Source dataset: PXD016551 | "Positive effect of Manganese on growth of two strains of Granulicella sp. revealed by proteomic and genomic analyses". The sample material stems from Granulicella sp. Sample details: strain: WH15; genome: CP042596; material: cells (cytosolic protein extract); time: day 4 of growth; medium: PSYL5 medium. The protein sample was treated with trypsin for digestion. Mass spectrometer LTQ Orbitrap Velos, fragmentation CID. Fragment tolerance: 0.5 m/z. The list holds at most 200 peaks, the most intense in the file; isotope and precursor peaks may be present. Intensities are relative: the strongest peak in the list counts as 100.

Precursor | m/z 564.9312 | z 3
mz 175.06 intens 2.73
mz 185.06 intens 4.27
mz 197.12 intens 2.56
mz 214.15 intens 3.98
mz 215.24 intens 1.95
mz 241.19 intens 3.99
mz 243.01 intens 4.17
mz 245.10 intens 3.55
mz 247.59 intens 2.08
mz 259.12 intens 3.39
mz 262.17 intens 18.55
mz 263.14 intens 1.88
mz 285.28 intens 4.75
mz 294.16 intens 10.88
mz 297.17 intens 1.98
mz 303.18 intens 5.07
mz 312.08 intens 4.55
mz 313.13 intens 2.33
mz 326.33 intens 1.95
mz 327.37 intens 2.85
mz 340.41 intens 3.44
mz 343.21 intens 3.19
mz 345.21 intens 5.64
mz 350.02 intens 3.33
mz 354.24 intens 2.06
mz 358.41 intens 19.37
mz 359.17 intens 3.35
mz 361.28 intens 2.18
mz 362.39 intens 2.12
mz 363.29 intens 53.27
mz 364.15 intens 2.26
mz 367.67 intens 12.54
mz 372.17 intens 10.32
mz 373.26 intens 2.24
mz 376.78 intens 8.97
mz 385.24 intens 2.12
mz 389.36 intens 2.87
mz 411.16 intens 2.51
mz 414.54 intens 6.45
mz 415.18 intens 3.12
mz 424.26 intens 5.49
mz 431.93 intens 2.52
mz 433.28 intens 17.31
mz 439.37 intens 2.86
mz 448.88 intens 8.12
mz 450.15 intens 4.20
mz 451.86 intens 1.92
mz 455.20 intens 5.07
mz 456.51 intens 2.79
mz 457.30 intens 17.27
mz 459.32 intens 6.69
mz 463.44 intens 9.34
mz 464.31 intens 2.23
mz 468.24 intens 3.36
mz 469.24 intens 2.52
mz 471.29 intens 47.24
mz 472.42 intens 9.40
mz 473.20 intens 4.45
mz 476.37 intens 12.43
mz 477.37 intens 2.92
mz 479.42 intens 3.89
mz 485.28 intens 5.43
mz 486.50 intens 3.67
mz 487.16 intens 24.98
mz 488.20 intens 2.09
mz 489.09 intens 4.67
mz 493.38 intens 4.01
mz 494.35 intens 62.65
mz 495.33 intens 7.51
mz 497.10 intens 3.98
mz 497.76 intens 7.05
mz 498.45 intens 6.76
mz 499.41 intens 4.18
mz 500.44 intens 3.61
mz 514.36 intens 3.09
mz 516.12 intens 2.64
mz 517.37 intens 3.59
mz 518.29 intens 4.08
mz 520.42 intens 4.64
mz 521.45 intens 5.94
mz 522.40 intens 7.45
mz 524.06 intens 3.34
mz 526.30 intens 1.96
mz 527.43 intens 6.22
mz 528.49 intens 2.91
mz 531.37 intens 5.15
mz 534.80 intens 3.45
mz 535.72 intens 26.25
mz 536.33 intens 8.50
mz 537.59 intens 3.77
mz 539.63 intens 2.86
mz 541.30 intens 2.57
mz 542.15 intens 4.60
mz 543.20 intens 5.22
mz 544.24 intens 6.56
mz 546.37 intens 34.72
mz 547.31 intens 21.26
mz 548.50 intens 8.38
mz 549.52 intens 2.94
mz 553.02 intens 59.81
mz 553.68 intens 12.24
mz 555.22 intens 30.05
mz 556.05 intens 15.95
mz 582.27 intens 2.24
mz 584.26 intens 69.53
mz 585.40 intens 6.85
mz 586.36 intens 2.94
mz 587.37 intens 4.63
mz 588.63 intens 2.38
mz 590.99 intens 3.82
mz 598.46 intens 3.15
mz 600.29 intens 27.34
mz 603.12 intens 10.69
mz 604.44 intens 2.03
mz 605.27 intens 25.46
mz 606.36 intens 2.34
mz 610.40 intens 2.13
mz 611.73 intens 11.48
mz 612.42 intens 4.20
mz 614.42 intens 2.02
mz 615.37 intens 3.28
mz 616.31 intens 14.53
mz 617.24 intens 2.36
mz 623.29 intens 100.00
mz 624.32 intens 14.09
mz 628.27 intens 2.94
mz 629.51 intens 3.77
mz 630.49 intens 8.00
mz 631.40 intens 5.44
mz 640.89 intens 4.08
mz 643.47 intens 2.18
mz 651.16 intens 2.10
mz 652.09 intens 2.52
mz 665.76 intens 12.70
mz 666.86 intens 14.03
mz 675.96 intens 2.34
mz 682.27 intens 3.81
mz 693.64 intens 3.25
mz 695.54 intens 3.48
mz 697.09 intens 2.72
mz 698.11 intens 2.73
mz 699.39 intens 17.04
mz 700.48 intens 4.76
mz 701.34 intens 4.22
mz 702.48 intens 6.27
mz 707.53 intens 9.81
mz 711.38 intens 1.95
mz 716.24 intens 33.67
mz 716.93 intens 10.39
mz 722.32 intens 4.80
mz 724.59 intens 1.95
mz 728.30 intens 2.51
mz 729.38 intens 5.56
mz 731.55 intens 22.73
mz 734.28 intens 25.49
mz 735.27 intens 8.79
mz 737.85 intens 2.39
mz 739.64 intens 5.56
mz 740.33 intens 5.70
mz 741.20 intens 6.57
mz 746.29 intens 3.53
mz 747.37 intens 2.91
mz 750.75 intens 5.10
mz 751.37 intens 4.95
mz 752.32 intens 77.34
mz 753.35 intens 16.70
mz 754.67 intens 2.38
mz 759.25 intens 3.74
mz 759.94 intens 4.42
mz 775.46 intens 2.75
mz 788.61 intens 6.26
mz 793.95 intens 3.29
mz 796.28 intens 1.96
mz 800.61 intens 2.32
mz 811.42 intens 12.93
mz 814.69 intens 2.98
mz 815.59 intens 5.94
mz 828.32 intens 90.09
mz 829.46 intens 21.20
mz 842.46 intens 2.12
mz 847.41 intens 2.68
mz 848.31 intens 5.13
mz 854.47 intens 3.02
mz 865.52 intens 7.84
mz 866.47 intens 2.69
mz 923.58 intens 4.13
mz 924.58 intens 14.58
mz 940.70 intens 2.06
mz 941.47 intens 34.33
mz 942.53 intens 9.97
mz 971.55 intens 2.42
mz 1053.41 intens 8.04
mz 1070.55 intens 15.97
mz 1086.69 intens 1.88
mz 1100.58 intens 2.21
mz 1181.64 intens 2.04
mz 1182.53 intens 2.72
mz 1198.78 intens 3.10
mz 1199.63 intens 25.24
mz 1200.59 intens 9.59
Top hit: VNEQIDEIEEMTSR, secure
PTMs: none
Matched intensity: 54%
Cleavages seen: 12 of 13
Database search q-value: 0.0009
Matched peaks:
175.06 y1
262.17 y2
363.29 y3
494.35 y4
623.29 y5
752.32 y6
376.78 y6^2
865.52 y7
433.28 y7^2
555.22 y9^2
611.73 y10^2
214.15 b2
343.21 b3
584.26 b5
699.39 b6
828.32 b7
941.47 b8
1070.55 b9
535.72 b9^2
1199.63 b10
600.29 b10^2
665.76 b11^2
716.24 b12^2
605.27 y5-H2O
734.28 y6-H2O
546.37 y9-H2O^2
707.53 b12-H2O^2
471.29 b4 or b8^2
364.15 y3 M+1
495.33 y4 M+1
585.40 b5 M+1
606.36 y5-H2O M+1
624.32 y5 M+1
700.48 b6 M+1
735.27 y6-H2O M+1
753.35 y6 M+1
829.46 b7 M+1
866.47 y7 M+1
942.53 b8 M+1
1200.59 b10 M+1